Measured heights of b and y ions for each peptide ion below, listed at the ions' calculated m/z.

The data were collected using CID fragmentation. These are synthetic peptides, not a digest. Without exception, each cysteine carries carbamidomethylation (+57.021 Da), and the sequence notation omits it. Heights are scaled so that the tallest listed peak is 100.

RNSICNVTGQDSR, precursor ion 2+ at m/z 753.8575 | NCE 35
262.151 59 y2
358.183 1 b3
471.267 2 b4
505.237 2 y4
518.727 7 y9(2+)
562.258 2 y5
565.772 1 b10(2+)
623.286 2 b11(2+)
631.298 1 b5
663.306 5 y6
675.807 1 y12(2+)
745.341 73 b6
844.409 8 b7
876.417 1 y8
945.457 8 b8
1002.479 2 b9
1036.448 2 y9
1130.537 3 b10
1149.532 3 y10
1236.564 2 y11
1245.564 100 b11
1332.596 5 b12
1350.607 6 y12

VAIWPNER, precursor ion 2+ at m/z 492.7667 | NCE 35
171.113 9 b2
284.197 21 b3
351.172 5 y5(2+)
407.714 88 y6(2+)
418.204 2 y3
443.233 8 y7(2+)
470.276 32 b4
515.257 100 y4
567.329 2 b5
701.337 92 y5
814.421 22 y6
885.458 3 y7

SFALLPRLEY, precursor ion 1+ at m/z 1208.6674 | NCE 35
419.229 5 b4
532.313 3 b5
580.309 1 y4
677.362 33 y5
785.467 29 b7
790.446 10 y6
898.551 12 b8
903.530 9 y7
974.567 8 y8
1027.594 100 b9
1121.635 3 y9

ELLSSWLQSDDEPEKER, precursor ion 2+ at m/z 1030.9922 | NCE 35
304.162 2 y2
356.218 2 b3
432.257 15 y3
443.250 1 b4
561.299 3 y4
616.773 2 y10(2+)
658.352 97 y5
673.315 5 y11(2+)
716.361 10 b6
766.355 18 y12(2+)
787.394 97 y6
809.871 24 y13(2+)
829.445 9 b7
853.387 42 y14(2+)
902.421 68 y7
909.929 33 y15(2+)
957.504 8 b8
966.471 14 y16(2+)
1017.448 21 y8
1044.536 3 b9
1104.480 100 y9
1159.563 8 b10
1232.539 61 y10
1274.590 15 b11
1345.623 70 y11
1403.633 8 b12
1531.702 22 y12
1618.734 13 y13
1629.728 2 b14
1705.766 10 y14
1818.850 1 y15
1886.865 6 b16

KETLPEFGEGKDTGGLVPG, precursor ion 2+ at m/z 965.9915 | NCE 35
472.277 8 b4
698.372 4 b6
830.415 4 b16(2+)
845.440 6 b7
879.949 100 b17(2+)
900.479 2 y10
902.462 2 b8
928.475 3 b18(2+)
1031.504 6 b9
1086.543 1 y12
1216.621 2 b11
1233.611 1 y13
1331.648 3 b12
1459.706 6 y15
1659.822 1 b16
1758.891 3 b17

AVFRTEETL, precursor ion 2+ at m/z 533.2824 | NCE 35
171.113 7 b2
233.150 26 y2
318.181 2 b3
352.690 2 b6(2+)
362.192 8 y3
417.211 5 b7(2+)
448.230 8 y7(2+)
467.735 100 b8(2+)
474.282 25 b4
491.235 6 y4
497.764 10 y8(2+)
575.330 5 b5
592.282 12 y5
704.373 31 b6
748.384 8 y6
833.415 64 b7
895.452 48 y7
934.463 51 b8

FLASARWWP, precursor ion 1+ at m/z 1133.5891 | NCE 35
488.229 2 y3
646.367 5 b6
802.399 10 y6
873.437 47 y7
986.521 100 y8

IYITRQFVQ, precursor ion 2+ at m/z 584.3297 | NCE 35
246.145 15 y2
277.155 32 b2
390.239 11 b3
393.213 6 y3
446.256 14 y7(2+)
461.761 5 b7(2+)
491.286 6 b4
511.295 22 b8(2+)
521.272 9 y4
527.788 6 y8(2+)
647.388 11 b5
677.373 12 y5
775.446 12 b6
778.421 33 y6
891.505 55 y7
922.515 34 b7
1021.583 100 b8
1054.568 2 y8

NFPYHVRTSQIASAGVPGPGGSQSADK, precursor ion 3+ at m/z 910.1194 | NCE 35
500.738 9 y11(2+)
615.804 1 b10(2+)
672.346 3 b11(2+)
707.865 6 b12(2+)
749.342 1 y8
751.381 4 b13(2+)
786.900 5 b14(2+)
815.410 30 b15(2+)
846.395 4 y9
857.424 2 y19(2+)
864.944 100 b16(2+)
941.982 3 b18(2+)
985.998 1 y21(2+)
1000.469 65 y11
1099.538 2 y12
1156.559 6 y13
1234.109 7 b25(2+)
1314.628 1 y15
1728.882 2 b16

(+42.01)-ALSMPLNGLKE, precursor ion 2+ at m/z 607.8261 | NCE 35
227.139 1 b2
276.155 18 y2
385.724 1 y7(2+)
445.212 1 b4
494.760 3 y9(2+)
534.299 100 b10(2+)
542.264 4 b5
551.302 3 y10(2+)
769.391 5 b7
901.481 1 y8
939.497 77 b9

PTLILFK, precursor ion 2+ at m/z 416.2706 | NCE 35
147.113 8 y1
199.108 27 b2
294.181 30 y2
312.192 9 b3
407.265 38 y3
425.276 9 b4
520.349 32 y4
538.360 10 b5
633.433 100 y5
685.428 8 b6
734.481 56 y6

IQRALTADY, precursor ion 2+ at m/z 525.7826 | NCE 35
182.081 19 y1
242.150 6 b2
291.690 2 b5(2+)
297.108 35 y2
342.214 2 b6(2+)
368.145 8 y3
377.732 2 b7(2+)
398.251 8 b3
435.246 100 b8(2+)
469.288 31 b4
582.372 49 b5
653.314 5 y6
683.420 23 b6
754.457 45 b7
809.415 16 y7
869.484 34 b8
937.474 2 y8

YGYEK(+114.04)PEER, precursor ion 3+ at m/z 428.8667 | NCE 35
175.119 5 y1
221.092 10 b2
265.632 59 y4(2+)
304.162 9 y2
378.172 51 b5(2+)
384.155 8 b3
386.701 31 y5(2+)
433.204 3 y3
451.222 5 y6(2+)
491.219 2 b7(2+)
513.198 24 b4
530.257 100 y4
532.754 40 y7(2+)
555.741 3 b8(2+)
561.265 39 y8(2+)
755.336 17 b5
772.395 1 y5